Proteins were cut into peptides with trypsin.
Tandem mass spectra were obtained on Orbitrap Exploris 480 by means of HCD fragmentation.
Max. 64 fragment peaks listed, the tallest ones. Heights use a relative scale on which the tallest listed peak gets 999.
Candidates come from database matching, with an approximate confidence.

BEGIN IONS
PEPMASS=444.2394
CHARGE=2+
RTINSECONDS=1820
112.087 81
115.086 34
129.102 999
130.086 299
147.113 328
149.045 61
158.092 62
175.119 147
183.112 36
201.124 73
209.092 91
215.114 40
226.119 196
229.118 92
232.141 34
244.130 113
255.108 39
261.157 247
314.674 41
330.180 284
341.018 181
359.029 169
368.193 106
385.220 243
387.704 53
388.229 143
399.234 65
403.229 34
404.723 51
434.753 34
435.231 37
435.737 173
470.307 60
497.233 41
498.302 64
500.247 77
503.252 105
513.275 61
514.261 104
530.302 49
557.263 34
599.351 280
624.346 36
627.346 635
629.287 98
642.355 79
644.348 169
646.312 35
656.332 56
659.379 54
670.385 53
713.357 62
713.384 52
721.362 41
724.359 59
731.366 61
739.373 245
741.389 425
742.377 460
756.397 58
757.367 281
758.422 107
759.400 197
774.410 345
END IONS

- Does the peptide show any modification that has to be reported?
  No.

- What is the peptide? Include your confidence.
  LDRDGVGR 0.99

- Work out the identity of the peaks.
  112.087 = R-NH3 immonium, 158.092 = y1-NH3, 175.119 = y1, 201.124 = a2, 215.114 = y2-NH3, 229.118 = b2, 232.141 = y2, 330.180 = y6++, 368.193 = b3-NH3, 385.220 = b3, 388.229 = y4, 435.231 = parent-H2O++, 500.247 = b4, 503.252 = y5, 557.263 = b5, 656.332 = b6, 713.357 = b7, 757.367 = y7-NH3

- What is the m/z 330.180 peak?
  Ion: y6++. m/z: 330.180. Corresponds to the last 6 residues (RDGVGR), charge 2+.

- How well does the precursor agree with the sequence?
  Error +2.4 ppm vs. calculated m/z 444.2383.

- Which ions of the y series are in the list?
  y1, y2, y4, y5 and y6.

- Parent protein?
  Pyruvate, phosphate dikinase (GQ588_03370, A0A857DGC1), residues 815 to 822.